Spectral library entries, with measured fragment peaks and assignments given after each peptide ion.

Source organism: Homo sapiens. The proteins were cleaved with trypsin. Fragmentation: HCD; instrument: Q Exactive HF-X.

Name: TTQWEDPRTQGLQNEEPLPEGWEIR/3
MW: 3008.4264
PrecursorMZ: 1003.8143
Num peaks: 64
211.144 5 internal PL
227.103 3 internal EP
230.113 5 internal TQ
244.093 6 internal NE
288.202 9 y2
298.118 3
313.149 17 b3-H2O
331.161 13 b3
373.134 4 internal NEE
443.724 21 y7++
517.238 7 b4
541.200 6
548.791 5 y9++
559.214 4 internal QWED
646.283 5 b5
653.373 5 internal PRTQGL
660.349 14 y5
761.304 6 b6
781.430 9
789.383 4 y6
886.438 65 y7
892.915 3 b15++
895.471 3
896.461 3
930.457 3
931.439 5
948.920 3 b16-NH3++
973.484 9
998.473 4 y17++
999.509 6 y8
1005.478 14
1014.475 4 b8
1024.515 10
1096.578 100 y9
1099.572 4
1116.052 4 y19-H2O++
1116.553 12 y19-NH3++
1125.073 66 y19++
1136.536 3
1139.543 4
1153.560 18
1182.585 3 y20++
1183.068 6
1207.592 4 y10-H2O
1225.615 15 y10
1227.601 7
1243.558 5 b10
1247.089 6 y21++
1268.572 6
1313.612 3
1340.139 10 y22++
1340.640 21 y22++ M+1
1342.107 3
1354.658 7 y11
1396.638 4 b12-NH3
1397.615 3
1404.657 4
1408.624 3
1413.674 9 b12
1468.690 7 y12
1541.713 7 b13
1583.688 3
1913.848 8 b16
1914.876 7
Match probability: 0.99

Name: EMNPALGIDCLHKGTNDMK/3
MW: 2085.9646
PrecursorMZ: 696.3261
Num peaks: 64
147.113 7 y1
157.133 3
158.092 8
167.081 8
169.097 5
169.133 5
173.128 6
175.119 14
185.092 6
185.128 3
186.087 6
197.128 2
201.124 7
210.271 3
212.102 4
215.085 3
217.136 2
221.016 4
233.095 8 a2
243.079 3 b2-H2O
243.145 36
261.089 5 b2
270.143 3
272.134 3
278.153 9 y2
282.180 3
283.139 3
284.104 3
289.161 9
316.679 3
341.180 5
357.123 7 b3-H2O
357.248 4
388.231 10
454.171 4 b4-H2O
468.260 6
485.283 100
571.617 3 y16+++
632.363 14
633.354 5
665.286 4 y6
687.352 3
689.374 24
716.339 13 y13++
772.879 9 y14++
776.404 46
778.397 4
793.382 4 y7
807.483 3
807.977 3
808.390 4 y15++
847.440 18
856.923 11 y16++
914.437 2
918.476 10
920.468 5
921.443 3
924.431 3
930.449 3 y8
951.059 3
951.540 3
1221.590 4
1800.470 6
2099.204 3
Match probability: 0.99